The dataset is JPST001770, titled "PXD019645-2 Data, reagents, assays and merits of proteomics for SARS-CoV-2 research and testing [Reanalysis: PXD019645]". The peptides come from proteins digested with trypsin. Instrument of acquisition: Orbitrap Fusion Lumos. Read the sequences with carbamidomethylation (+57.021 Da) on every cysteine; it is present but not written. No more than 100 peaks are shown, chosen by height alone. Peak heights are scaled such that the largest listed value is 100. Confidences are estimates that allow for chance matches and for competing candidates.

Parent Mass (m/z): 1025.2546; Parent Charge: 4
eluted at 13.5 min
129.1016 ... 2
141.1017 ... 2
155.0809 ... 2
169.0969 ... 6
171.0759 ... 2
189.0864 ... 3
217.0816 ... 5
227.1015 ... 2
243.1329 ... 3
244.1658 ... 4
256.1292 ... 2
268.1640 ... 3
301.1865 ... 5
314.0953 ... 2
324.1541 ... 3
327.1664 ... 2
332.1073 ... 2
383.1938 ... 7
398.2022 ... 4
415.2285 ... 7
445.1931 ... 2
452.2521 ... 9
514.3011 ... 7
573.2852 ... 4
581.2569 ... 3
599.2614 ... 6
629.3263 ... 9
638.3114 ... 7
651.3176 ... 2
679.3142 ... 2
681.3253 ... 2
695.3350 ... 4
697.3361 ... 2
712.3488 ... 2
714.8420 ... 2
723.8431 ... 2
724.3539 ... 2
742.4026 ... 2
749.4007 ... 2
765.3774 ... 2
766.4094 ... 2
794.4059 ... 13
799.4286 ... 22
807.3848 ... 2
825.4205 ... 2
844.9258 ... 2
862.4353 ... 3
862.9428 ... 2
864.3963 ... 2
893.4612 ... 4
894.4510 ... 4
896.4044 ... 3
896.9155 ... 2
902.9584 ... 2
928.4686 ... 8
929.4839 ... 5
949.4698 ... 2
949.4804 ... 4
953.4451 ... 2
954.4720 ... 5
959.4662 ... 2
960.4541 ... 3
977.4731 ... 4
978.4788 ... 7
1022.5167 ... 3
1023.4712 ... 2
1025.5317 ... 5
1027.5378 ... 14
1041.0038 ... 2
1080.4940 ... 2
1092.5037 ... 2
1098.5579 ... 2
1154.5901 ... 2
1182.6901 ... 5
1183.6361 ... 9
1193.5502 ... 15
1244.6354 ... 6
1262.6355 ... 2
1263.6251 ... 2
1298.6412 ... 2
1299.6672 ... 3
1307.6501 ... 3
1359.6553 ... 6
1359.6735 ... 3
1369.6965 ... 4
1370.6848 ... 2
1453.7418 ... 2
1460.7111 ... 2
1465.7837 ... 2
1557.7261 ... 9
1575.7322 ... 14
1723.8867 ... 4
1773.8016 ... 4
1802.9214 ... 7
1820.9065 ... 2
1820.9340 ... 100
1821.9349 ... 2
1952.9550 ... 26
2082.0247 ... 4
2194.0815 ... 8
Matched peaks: 129.1016 y1-H2O; 141.1017 internal PA-CO; 155.0809 internal PG; 169.0969 internal PA; 189.0864 a2; 217.0816 b2; 227.1015 internal PE; 243.1329 internal EI; 244.1658 y2; 256.1292 internal PGT; 268.1640 internal GLP; 301.1865 y3; 314.0953 internal DSE-H2O; 324.1541 internal PPE; 327.1664 internal PGTA; 332.1073 internal DSE; 383.1938 internal PAVD; 398.2022 y4-NH3; 415.2285 y4; 445.1931 internal DSEI; 452.2521 internal PPEK; 514.3011 y5; 599.2614 internal PAVDSE; 629.3263 y6; 638.3114 internal PPEKAD; 651.3176 y19 3+; 681.3253 b14 2+; 742.4026 y7; 749.4007 y15 2+; 799.4286 y8; 862.4353 y17 2+; 862.9428 y17 2+ isotope; 896.4044 b18 2+; 928.4686 y9; 1027.5378 y10; 1041.0038 y20 2+; 1183.6361 y12; 1193.5502 b12; 1298.6412 y13; 1369.6965 y14; 1460.7111 b15; 1557.7261 b16-H2O; 1575.7322 b16; 1723.8867 y17; 1773.8016 b18-H2O; 1802.9214 y18-H2O; 1820.9340 y18; 1821.9349 y18 isotope; 2194.0815 y21
Best candidate: TDPGTATNHQGLPAVDSEILEMPPEKADGVVEGIDVNGPK
Posterior probability: 99%
PTMs: none | Chemical formula: C175H281N47O64S | Bond coverage: 24 of 39 | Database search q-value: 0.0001 | Neutral mass: 4096.989 Da | Order not shown by the fragments: T1-D2, P3-L12, P13-A14, S17-E18, P24-E25, G29-V30, P39-K40